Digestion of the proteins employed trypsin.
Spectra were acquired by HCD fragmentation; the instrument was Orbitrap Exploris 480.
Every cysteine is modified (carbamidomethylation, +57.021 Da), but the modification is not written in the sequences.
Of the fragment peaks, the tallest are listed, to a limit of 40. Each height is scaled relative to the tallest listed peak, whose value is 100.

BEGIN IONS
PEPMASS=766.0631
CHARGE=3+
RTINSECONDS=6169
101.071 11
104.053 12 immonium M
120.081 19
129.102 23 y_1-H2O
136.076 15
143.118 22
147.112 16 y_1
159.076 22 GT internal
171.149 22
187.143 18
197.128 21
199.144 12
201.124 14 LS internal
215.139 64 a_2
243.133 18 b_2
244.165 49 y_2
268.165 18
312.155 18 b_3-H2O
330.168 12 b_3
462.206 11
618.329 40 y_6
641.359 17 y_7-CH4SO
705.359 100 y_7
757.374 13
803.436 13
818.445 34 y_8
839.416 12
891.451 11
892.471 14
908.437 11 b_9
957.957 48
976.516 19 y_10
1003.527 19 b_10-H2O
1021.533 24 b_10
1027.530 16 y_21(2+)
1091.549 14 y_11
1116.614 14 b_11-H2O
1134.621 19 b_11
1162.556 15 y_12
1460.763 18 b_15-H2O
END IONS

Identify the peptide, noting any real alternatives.
ELSVAEAHALIADGTISGGM(+15.99)IPK - 0.99

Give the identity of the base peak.
The peak at m/z 705.359 is assigned to y_7, which represents the last 7 residues (SGGMIPK), charge 1+.